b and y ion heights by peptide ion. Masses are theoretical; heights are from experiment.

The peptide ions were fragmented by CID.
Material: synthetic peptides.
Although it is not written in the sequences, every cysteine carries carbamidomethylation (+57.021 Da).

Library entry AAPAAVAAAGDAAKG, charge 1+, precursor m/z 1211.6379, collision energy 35
346.208	12	y4
382.208	119	b5
461.235	9	y5
481.277	321	b6
518.257	160	y6
552.314	350	b7
589.294	199	y7
623.351	526	b8
660.331	226	y8
694.388	493	b9
731.368	336	y9
751.410	194	b10
830.437	172	y10
866.437	658	b11
901.474	166	y11
937.474	732	b12
972.511	33	y12
1008.511	661	b13
1069.564	999	y13
1136.606	128	b14
1140.601	7	y14

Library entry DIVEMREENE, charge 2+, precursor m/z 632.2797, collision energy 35
229.118	403	b2
262.103	302	y2
328.187	333	b3
391.146	42	y3
404.169	3	y6++
437.210	4	b7++
457.229	321	b4
468.690	19	y7++
501.732	67	b8++
518.224	952	y8++
520.189	162	y4
558.753	473	b9++
574.766	391	y9++
588.270	189	b5
676.290	437	y5
744.371	314	b6
807.330	606	y6
873.413	233	b7
936.373	935	y7
1002.456	999	b8
1035.441	598	y8
1116.499	372	b9
1148.525	11	y9

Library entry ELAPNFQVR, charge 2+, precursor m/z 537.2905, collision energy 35
175.119	30	y1
243.134	50	b2
274.187	44	y2
275.161	4	y4++
314.171	56	b3
332.182	1	y5++
380.709	999	y6++
402.246	88	y3
411.224	1	b4
416.227	217	y7++
472.769	4	y8++
525.267	2	b5
549.314	48	y4
663.357	22	y5
672.335	4	b6
760.410	337	y6
800.394	3	b7
831.447	90	y7
899.462	6	b8
944.531	1	y8

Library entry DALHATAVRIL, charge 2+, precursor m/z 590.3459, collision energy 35
187.071	14	b2
245.186	9	y2
300.155	11	b3
305.153	2	b6++
336.724	1	y6++
372.242	1	y7++
390.206	4	b8++
401.287	159	y3
437.214	345	b4
440.772	999	y8++
468.257	442	b9++
497.314	201	y9++
500.355	144	y4
508.251	331	b5
524.799	520	b10++
532.832	225	y10++
571.393	201	y5
609.299	90	b6
672.440	758	y6
680.336	65	b7
743.477	989	y7
779.405	109	b8
880.536	265	y8
935.506	21	b9
993.620	17	y9
1048.590	5	b10

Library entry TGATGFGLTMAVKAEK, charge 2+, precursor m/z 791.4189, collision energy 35
230.114	10	b3
276.155	58	y2
331.161	34	b4
347.193	158	y3
388.183	46	b5
439.244	12	y8++
475.287	225	y4
524.297	72	y10++
535.251	93	b6
574.356	245	y5
592.273	29	b7
597.831	109	y11++
618.326	33	b13++
626.342	147	y12++
645.393	252	y6
676.866	673	y13++
705.357	82	b8
712.384	261	y14++
718.366	66	b15++
740.895	63	y15++
776.433	315	y7
806.404	38	b9
877.481	610	y8
937.445	51	b10
990.565	298	y9
1008.482	55	b11
1047.587	999	y10
1107.550	160	b12
1194.655	255	y11
1235.645	47	b13
1251.677	325	y12
1306.682	113	b14
1352.724	61	y13
1423.761	9	y14
1435.725	163	b15